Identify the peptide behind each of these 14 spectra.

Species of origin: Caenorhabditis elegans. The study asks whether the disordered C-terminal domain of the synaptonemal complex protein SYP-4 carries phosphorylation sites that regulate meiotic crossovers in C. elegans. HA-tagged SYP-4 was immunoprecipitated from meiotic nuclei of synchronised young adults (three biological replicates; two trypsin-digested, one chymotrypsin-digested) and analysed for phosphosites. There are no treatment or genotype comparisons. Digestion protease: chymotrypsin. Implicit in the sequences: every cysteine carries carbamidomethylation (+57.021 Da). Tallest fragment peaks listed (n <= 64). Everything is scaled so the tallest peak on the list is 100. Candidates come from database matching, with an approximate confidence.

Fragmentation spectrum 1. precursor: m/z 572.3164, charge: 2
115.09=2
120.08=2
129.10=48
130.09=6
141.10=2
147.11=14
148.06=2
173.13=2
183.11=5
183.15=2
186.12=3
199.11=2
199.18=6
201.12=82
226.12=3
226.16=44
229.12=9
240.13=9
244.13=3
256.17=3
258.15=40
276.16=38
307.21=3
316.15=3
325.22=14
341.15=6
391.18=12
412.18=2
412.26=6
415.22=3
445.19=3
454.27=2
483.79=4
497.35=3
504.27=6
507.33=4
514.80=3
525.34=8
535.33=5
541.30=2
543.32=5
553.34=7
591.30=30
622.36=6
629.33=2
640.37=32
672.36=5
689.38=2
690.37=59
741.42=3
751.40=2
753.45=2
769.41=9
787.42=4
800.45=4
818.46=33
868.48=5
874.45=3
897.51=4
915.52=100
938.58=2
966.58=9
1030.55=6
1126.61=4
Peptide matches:
- DLPKVSIDEK, probability 0.99
Error: -0.0 ppm
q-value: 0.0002
Protein match: Transaldolase (tald-1, Q966C7)
Neutral mass: 1142.618 Da
Residues whose order the peaks leave open: none
What each peak is:
  147.11 y1
  276.16 y2
  391.18 y3
  504.27 y4
  591.30 y5
  690.37 y6
  818.46 y7
  915.52 y8
  514.80 y9++
  229.12 b2
  454.27 b4
  553.34 b5
  640.37 b6
  753.45 b7
  868.48 b8
  129.10 y1-H2O
  130.09 y1-NH3
  258.15 y2-H2O
  672.36 y6-H2O
  800.45 y7-H2O
  897.51 y8-H2O
  535.33 b5-H2O
  622.36 b6-H2O
  201.12 a2
  525.34 a5
  226.16 int(PK)
  316.15 int(SID)
  325.22 int(PKV)
  412.26 int(PKVS)
  415.22 int(VSID)
  445.19 int(SIDE)

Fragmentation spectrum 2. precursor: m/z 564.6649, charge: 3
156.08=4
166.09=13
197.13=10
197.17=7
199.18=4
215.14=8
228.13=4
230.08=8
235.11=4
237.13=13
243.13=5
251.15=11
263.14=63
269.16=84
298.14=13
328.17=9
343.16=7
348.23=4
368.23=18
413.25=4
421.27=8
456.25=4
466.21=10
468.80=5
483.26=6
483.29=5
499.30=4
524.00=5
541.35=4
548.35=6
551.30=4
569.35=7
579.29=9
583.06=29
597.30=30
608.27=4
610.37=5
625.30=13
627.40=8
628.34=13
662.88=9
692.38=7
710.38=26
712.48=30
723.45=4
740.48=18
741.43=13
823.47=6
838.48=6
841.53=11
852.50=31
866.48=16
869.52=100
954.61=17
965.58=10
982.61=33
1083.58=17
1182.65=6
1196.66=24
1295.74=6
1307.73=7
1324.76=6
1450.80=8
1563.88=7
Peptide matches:
- KIARGTIEILNDVHL, probability 0.99
Error: -0.1 ppm
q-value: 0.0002
Protein match: Large ribosomal subunit protein uL10 (rplp-0, Q93572)
Neutral mass: 1690.973 Da
Residues whose order the peaks leave open: A3-T6, H14-L15
What each peak is:
  269.16 y2
  368.23 y3
  483.26 y4
  597.30 y5
  710.38 y6
  823.47 y7
  1450.80 y13
  1563.88 y14
  627.40 b6
  740.48 b7
  869.52 b8
  982.61 b9
  548.35 b10++
  1324.76 b12
  662.88 b12++
  251.15 y2-H2O
  579.29 y5-H2O
  692.38 y6-H2O
  610.37 b6-NH3
  723.45 b7-NH3
  852.50 b8-NH3
  965.58 b9-NH3
  483.29 b9-NH3++
  1307.73 b12-NH3
  712.48 a7
  841.53 a8
  954.61 a9
  197.13 int(TI-H2O)
  215.14 int(TI)
  228.13 int(LN)
  230.08 int(ND)
  237.13 int(VH)
  243.13 int(IE)
  343.16 int(LND)
  456.25 int(ILND)
  466.21 int(NDVH)

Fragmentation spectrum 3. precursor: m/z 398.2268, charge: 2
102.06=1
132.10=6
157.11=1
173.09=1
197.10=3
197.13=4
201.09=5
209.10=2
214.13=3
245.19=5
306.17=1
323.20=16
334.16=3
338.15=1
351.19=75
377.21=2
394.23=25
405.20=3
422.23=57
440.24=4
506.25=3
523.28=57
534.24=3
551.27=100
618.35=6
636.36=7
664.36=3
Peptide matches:
- RGHAEIL, probability 0.99
Error: -1.1 ppm
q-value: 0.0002
Protein match: Large ribosomal subunit protein uL10 (rplp-0, Q93572)
Neutral mass: 794.439 Da
Residues whose order the peaks leave open: R1-G2
What each peak is:
  132.10 y1
  245.19 y2
  214.13 b2
  351.19 b3
  422.23 b4
  551.27 b5
  664.36 b6
  197.10 b2-NH3
  334.16 b3-NH3
  405.20 b4-NH3
  534.24 b5-NH3
  323.20 a3
  394.23 a4
  523.28 a5
  636.36 a6
  173.09 int(AE-CO)
  201.09 int(AE)
  209.10 int(HA)
  338.15 int(HAE)
  102.06 imm. E

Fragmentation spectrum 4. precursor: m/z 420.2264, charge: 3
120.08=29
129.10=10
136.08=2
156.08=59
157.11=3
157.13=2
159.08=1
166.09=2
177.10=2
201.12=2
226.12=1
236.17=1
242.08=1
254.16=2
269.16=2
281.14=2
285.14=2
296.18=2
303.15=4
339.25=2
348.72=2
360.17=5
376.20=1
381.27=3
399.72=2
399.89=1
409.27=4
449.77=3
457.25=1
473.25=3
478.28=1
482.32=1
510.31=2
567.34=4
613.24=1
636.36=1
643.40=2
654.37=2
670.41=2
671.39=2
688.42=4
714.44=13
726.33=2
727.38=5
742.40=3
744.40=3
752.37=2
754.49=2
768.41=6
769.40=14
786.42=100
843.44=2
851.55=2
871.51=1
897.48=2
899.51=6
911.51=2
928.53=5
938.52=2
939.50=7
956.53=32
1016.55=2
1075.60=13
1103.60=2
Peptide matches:
- RRITGSDIGFH, probability 0.99
Error: -0.4 ppm
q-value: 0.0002
Protein match: Failed axon connections homolog (faxc-2, Q9NAG5)
Neutral mass: 1257.657 Da
Residues whose order the peaks leave open: I3-S6
What each peak is:
  156.08 y1
  303.15 y2
  360.17 y3
  473.25 y4
  157.11 b2++
  671.39 b6
  786.42 b7
  899.51 b8
  956.53 b9
  1103.60 b10
  285.14 y2-H2O
  296.18 b2-NH3
  409.27 b3-NH3
  510.31 b4-NH3
  567.34 b5-NH3
  654.37 b6-NH3
  768.41 b7-H2O
  769.40 b7-NH3
  938.52 b9-H2O
  939.50 b9-NH3
  643.40 a6
  871.51 a8
  928.53 a9
  1075.60 a10
  159.08 int(TG)
  120.08 imm. F

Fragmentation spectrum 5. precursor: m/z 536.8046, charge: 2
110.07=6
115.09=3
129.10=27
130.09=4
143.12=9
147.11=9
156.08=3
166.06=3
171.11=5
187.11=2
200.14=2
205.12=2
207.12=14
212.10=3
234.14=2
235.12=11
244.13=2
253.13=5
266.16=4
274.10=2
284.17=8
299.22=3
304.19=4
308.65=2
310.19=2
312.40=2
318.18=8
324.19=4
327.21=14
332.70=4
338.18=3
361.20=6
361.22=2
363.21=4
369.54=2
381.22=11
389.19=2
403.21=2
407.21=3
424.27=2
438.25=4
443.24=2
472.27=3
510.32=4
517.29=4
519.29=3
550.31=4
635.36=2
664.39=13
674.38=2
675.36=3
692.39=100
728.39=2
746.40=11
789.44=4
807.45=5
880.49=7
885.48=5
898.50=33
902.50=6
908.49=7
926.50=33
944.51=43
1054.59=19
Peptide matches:
- AVRPNPGPHK, probability 0.99
Error: +0.8 ppm
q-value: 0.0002
Protein match: Small ribosomal subunit protein eS4 (rps-4, Q9N3X2)
Neutral mass: 1071.595 Da
Residues whose order the peaks leave open: A1-V2, N5-P6
What each peak is:
  147.11 y1
  284.17 y2
  381.22 y3
  438.25 y4
  746.40 y7
  902.50 y8
  171.11 b2
  327.21 b3
  424.27 b4
  635.36 b6
  318.18 b6++
  692.39 b7
  789.44 b8
  926.50 b9
  129.10 y1-H2O
  130.09 y1-NH3
  266.16 y2-H2O
  363.21 y3-H2O
  885.48 y8-NH3
  443.24 y8-NH3++
  310.19 b3-NH3
  674.38 b7-H2O
  675.36 b7-NH3
  338.18 b7-NH3++
  908.49 b9-H2O
  143.12 a2
  299.22 a3
  664.39 a7
  898.50 a9
  207.12 int(PH-CO)
  212.10 int(PN)
  235.12 int(PH)
  389.19 int(PGPH)
  110.07 imm. H

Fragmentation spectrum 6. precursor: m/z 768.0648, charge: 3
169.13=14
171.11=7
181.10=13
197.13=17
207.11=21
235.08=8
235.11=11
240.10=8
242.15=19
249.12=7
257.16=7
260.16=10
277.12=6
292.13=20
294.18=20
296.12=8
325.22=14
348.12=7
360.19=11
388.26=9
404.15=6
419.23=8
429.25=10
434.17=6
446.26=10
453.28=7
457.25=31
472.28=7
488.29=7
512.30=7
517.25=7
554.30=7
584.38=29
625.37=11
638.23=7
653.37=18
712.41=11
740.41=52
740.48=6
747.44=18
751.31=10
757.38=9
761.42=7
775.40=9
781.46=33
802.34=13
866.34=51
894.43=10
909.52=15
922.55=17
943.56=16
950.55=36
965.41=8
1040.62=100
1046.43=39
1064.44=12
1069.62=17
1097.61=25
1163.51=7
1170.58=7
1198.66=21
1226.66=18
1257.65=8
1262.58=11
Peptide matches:
- SM[+15.9949]DKCIDPTVVPPVYPVKQL, probability 0.99
Error: -1.0 ppm
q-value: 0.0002
Neutral mass: 2301.173 Da
Residues whose order the peaks leave open: S1-M2, D3-C5, P8-T9, P13-V14, P16-V17, Q19-L20
What each peak is:
  260.16 y2
  388.26 y3
  584.38 y5
  747.44 y6
  943.56 y8
  472.28 y8++
  1040.62 y9
  235.08 b2
  638.23 b5
  751.31 b6
  866.34 b7
  1064.44 b9
  1163.51 b10
  1262.58 b11
  242.15 y2-H2O
  512.30 y9-NH3++
  802.34 b7-CH4SO
  1046.43 b9-H2O
  294.18 int(VPP)
  325.22 int(PVK)
  360.19 int(PVY)
  453.28 int(PVKQ)
  457.25 int(PPVY)
  488.29 int(YPVK)
  517.25 int(DKCI)
  554.30 int(PPVYP)
  653.37 int(PPVYPV)

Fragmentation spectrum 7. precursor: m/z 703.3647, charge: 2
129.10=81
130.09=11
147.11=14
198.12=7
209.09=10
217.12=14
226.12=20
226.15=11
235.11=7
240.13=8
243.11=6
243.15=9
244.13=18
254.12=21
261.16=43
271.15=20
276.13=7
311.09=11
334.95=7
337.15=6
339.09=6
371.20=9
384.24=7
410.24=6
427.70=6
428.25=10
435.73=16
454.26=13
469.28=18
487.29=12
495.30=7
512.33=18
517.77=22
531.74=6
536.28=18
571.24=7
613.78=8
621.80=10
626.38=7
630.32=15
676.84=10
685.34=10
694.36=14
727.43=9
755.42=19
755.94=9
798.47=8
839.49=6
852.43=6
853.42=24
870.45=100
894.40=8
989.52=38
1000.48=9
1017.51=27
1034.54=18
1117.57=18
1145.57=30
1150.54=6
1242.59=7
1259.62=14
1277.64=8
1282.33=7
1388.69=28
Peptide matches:
- NRLKNEDFQNK, probability 0.99
Error: +2.8 ppm
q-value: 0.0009
Protein match: Probable U3 small nucleolar RNA-associated protein 11 (C16C10.2, Q09462)
Neutral mass: 1404.715 Da
Residues whose order the peaks leave open: N1-R2
What each peak is:
  147.11 y1
  261.16 y2
  536.28 y4
  894.40 y7
  271.15 b2
  384.24 b3
  512.33 b4
  626.38 b5
  755.42 b6
  870.45 b7
  435.73 b7++
  1017.51 b8
  1145.57 b9
  1259.62 b10
  630.32 b10++
  129.10 y1-H2O
  130.09 y1-NH3
  243.15 y2-H2O
  244.13 y2-NH3
  371.20 y3-H2O
  1117.57 y9-H2O
  254.12 b2-NH3
  852.43 b7-H2O
  853.42 b7-NH3
  1000.48 b8-NH3
  1242.59 b10-NH3
  621.80 b10-NH3++
  727.43 a6
  989.52 a8
  694.36 parent-H2O++
  243.11 int(QN)
  276.13 int(FQ)

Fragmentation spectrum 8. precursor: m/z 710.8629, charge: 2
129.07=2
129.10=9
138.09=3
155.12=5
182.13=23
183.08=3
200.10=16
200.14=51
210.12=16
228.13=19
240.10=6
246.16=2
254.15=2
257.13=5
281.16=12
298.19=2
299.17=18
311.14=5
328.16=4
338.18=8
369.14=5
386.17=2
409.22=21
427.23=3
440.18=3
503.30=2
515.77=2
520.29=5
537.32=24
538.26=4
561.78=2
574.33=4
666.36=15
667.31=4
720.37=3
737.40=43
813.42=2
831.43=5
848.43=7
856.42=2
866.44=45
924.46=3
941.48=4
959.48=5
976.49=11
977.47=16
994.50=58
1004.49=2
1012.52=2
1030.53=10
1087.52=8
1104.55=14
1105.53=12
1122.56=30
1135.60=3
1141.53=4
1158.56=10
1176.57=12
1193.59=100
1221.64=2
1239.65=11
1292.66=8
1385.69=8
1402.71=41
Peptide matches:
- QVAQQEAEKARY, probability 0.99
Error: +0.4 ppm
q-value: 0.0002
Protein match: Mitochondrial prohibitin complex protein 1 (phb-1, Q9BKU4)
Neutral mass: 1419.711 Da
Residues whose order the peaks leave open: none
What each peak is:
  338.18 y2
  409.22 y3
  537.32 y4
  666.36 y5
  737.40 y6
  866.44 y7
  994.50 y8
  1122.56 y9
  561.78 y9++
  1193.59 y10
  1292.66 y11
  228.13 b2
  299.17 b3
  427.23 b4
  1239.65 b11
  520.29 y4-NH3
  720.37 y6-NH3
  848.43 y7-H2O
  976.49 y8-H2O
  977.47 y8-NH3
  1104.55 y9-H2O
  1105.53 y9-NH3
  1176.57 y10-NH3
  210.12 b2-H2O
  281.16 b3-H2O
  538.26 b5-NH3
  667.31 b6-NH3
  1221.64 b11-H2O
  200.14 a2
  200.10 int(AQ)
  257.13 int(QQ)
  328.16 int(AQQ)
  386.17 int(QQE)

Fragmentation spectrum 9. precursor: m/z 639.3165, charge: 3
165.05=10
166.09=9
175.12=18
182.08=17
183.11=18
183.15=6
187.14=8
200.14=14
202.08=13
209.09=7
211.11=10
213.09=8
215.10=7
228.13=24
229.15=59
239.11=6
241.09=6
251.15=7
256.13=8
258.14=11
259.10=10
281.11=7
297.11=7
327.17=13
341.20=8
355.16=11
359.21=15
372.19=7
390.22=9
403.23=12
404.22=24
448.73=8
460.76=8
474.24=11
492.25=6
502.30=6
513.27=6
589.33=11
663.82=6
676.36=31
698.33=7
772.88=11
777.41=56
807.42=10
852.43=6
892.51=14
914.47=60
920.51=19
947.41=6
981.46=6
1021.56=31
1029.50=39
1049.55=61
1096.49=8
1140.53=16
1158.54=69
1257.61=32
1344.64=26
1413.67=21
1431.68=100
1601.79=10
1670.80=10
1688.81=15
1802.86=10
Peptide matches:
- INSGISSVEDHTSSVVER, probability 0.99
Error: -0.3 ppm
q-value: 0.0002
Protein match: Exocyst complex component Sec10 (CELE_Y38F1A.1, Q9XWM5)
Neutral mass: 1914.928 Da
Residues whose order the peaks leave open: V16-E17
What each peak is:
  175.12 y1
  403.23 y3
  502.30 y4
  589.33 y5
  676.36 y6
  777.41 y7
  914.47 y8
  1029.50 y9
  1158.54 y10
  1257.61 y11
  1344.64 y12
  1431.68 y13
  772.88 y14++
  1601.79 y15
  1688.81 y16
  1802.86 y17
  228.13 b2
  372.19 b4
  448.73 y8-H2O++
  1140.53 y10-H2O
  663.82 y12-H2O++
  1413.67 y13-H2O
  1670.80 y16-H2O
  211.11 b2-NH3
  355.16 b4-NH3
  200.14 a2
  202.08 int(NS)
  239.11 int(HT)
  241.09 int(NSG-H2O)
  258.14 int(SGI)
  259.10 int(NSG)

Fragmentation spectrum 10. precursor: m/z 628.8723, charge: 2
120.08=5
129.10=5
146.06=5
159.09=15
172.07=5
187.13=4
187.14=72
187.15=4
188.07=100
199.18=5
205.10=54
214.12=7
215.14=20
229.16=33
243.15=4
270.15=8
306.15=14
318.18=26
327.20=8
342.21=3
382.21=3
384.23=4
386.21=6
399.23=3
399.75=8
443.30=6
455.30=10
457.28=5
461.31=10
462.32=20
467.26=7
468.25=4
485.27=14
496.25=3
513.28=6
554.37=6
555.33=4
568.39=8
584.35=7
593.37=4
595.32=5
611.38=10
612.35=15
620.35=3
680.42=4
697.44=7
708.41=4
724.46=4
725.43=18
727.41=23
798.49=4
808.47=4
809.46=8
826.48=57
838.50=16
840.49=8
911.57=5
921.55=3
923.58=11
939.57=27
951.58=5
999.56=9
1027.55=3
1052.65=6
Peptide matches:
- TIGNVKNVIIW, probability 0.99
Error: +0.9 ppm
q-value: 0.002
Protein match: Malate dehydrogenase, cytoplasmic (mdh-1, Q9UAV5)
Neutral mass: 1255.730 Da
Residues whose order the peaks leave open: T1-I2, G3-N4, K6-N7
What each peak is:
  205.10 y1
  318.18 y2
  215.14 b2
  386.21 b4
  485.27 b5
  727.41 b7
  826.48 b8
  939.57 b9
  1052.65 b10
  467.26 b5-H2O
  468.25 b5-NH3
  808.47 b8-H2O
  809.46 b8-NH3
  921.55 b9-H2O
  187.14 a2
  457.28 a5
  798.49 a8
  911.57 a9
  172.07 int(GN)
  214.12 int(NV)
  243.15 int(KN)
  327.20 int(NVI)
  342.21 int(NVK)
  384.23 int(IGNV)
  399.23 int(GNVK)
  455.30 int(KNVI)
  159.09 imm. W

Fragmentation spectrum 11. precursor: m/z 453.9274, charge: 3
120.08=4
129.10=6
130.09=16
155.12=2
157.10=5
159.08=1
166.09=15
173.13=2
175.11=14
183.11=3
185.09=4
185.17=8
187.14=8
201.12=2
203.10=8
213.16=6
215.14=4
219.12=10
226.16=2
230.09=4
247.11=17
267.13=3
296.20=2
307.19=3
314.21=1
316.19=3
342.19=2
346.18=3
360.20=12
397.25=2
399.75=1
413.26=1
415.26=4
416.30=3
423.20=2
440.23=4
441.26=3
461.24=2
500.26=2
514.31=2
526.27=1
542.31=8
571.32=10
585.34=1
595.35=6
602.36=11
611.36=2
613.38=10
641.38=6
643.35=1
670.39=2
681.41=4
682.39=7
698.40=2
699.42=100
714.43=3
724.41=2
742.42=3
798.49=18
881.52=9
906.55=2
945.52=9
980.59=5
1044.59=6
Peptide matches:
- TTIVM[+15.9949]VPGERIK, probability 0.99
Error: +0.9 ppm
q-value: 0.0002
Protein match: Protein dif-1 (dif-1, Q27257)
Neutral mass: 1358.760 Da
Residues whose order the peaks leave open: G8-E9, R10-K12
What each peak is:
  416.30 y3
  602.36 y5
  699.42 y6
  798.49 y7
  399.75 y7++
  945.52 y8
  1044.59 y9
  203.10 b2
  316.19 b3
  415.26 b4
  129.10 y1-H2O
  130.09 y1-NH3
  585.34 y5-NH3
  681.41 y6-H2O
  682.39 y6-NH3
  881.52 y8-CH4SO
  980.59 y9-CH4SO
  185.09 b2-H2O
  397.25 b4-H2O
  643.35 b6-H2O
  175.11 a2
  185.17 int(IV-CO)
  187.14 int(TI-CO)
  213.16 int(IV)
  215.14 int(TI)
  219.12 int(VM[+15.9949]-CO)
  247.11 int(VM[+15.9949])
  296.20 int(TIV-H2O)
  314.21 int(TIV)
  346.18 int(VM[+15.9949]V)
  360.20 int(IVM[+15.9949])
  440.23 int(PGER)
  461.24 int(TIVM[+15.9949])

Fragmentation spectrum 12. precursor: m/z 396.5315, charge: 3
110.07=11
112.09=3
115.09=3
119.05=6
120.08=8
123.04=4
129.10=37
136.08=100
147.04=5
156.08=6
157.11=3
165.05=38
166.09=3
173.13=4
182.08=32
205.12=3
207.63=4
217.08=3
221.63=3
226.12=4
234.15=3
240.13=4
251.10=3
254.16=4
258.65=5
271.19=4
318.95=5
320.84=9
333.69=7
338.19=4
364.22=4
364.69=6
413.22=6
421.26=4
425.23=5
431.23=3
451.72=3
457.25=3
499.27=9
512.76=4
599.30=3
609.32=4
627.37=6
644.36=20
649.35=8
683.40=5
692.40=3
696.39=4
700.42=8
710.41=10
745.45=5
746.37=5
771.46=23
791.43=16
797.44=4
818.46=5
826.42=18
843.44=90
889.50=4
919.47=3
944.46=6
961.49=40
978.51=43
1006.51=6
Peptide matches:
- RREGKTDYY, probability 0.99
Error: -0.3 ppm
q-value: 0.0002
Protein match: Large ribosomal subunit protein uL18 (rpl-5, P49405)
Neutral mass: 1186.573 Da
Residues whose order the peaks leave open: T6-D7
What each peak is:
  182.08 y1
  157.11 b2++
  221.63 b3++
  499.27 b4
  627.37 b5
  843.44 b7
  1006.51 b8
  425.23 b3-NH3
  710.41 b6-H2O
  826.42 b7-NH3
  413.22 b7-H2O++
  978.51 a8
  217.08 int(TD)
  112.09 imm. R-NH3
  136.08 imm. Y

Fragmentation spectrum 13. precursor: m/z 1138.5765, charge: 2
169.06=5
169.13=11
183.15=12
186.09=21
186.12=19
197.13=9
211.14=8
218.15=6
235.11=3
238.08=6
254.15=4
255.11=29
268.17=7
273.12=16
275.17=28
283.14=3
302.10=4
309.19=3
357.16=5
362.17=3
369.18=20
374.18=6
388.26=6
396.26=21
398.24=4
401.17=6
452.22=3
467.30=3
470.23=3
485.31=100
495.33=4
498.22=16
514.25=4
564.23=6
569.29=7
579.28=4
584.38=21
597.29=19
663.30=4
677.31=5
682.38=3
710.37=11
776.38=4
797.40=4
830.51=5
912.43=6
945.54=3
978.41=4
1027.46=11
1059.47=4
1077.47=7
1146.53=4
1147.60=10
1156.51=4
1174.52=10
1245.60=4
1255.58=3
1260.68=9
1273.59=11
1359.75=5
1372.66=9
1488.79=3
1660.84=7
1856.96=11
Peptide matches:
- GQSFPVGDEVLSDDFVVPIGKA, probability 0.99
Error: +0.5 ppm
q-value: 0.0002
Protein match: Pyruvate dehydrogenase E1 component subunit beta, mitochondrial (pdhb-1, O44451)
Neutral mass: 2275.138 Da
Residues whose order the peaks leave open: G1-Q2, P5-V6, G7-D8, S12-D13, F15-V16, K21-A22
What each peak is:
  218.15 y2
  275.17 y3
  388.26 y4
  485.31 y5
  584.38 y6
  830.51 y8
  945.54 y9
  1147.60 y11
  1260.68 y12
  1359.75 y13
  1488.79 y14
  1660.84 y16
  1856.96 y18
  186.09 b2
  273.12 b3
  169.06 b2-NH3
  255.11 b3-H2O
  169.13 int(PV-CO)
  183.15 int(PI-CO)
  186.12 int(GK)
  197.13 int(PV)
  211.14 int(PI)
  235.11 int(SF)
  254.15 int(PVG)
  268.17 int(PIG)
  302.10 int(GDE)
  362.17 int(DFV)
  369.18 int(PVGD)
  396.26 int(PIGK)
  401.17 int(VGDE)
  498.22 int(PVGDE)
  597.29 int(PVGDEV)

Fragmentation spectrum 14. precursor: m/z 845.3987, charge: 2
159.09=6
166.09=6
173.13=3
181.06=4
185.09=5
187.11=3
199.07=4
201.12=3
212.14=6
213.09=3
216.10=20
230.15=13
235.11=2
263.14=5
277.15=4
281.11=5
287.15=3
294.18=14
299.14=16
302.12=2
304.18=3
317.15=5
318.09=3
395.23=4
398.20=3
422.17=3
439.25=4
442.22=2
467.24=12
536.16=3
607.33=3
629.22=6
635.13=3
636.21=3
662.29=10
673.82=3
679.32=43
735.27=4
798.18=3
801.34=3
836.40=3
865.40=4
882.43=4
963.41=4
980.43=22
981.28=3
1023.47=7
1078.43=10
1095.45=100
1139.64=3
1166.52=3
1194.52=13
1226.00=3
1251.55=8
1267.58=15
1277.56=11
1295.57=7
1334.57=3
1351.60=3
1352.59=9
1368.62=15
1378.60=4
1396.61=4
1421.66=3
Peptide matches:
- RFYPDWDDVTTKF, probability 0.99
Error: -0.4 ppm
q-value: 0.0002
Protein match: Failed axon connections homolog (faxc-2, Q9NAG5)
Neutral mass: 1688.783 Da
Residues whose order the peaks leave open: R1-F2, P4-D5
What each peak is:
  166.09 y1
  294.18 y2
  395.23 y3
  304.18 b2
  467.24 b3
  679.32 b5
  865.40 b6
  980.43 b7
  1095.45 b8
  1194.52 b9
  1295.57 b10
  1396.61 b11
  277.15 y2-NH3
  1368.62 y11-H2O
  287.15 b2-NH3
  662.29 b5-NH3
  963.41 b7-NH3
  1078.43 b8-NH3
  1277.56 b10-H2O
  1378.60 b11-H2O
  439.25 a3
  1166.52 a9
  1267.58 a10
  836.40 parent-H2O++
  173.13 int(VT-CO)
  185.09 int(PD-CO)
  201.12 int(VT)
  212.14 int(TK-H2O)
  213.09 int(PD)
  230.15 int(TK)
  302.12 int(DW)
  629.22 int(PDWDD)
  159.09 imm. W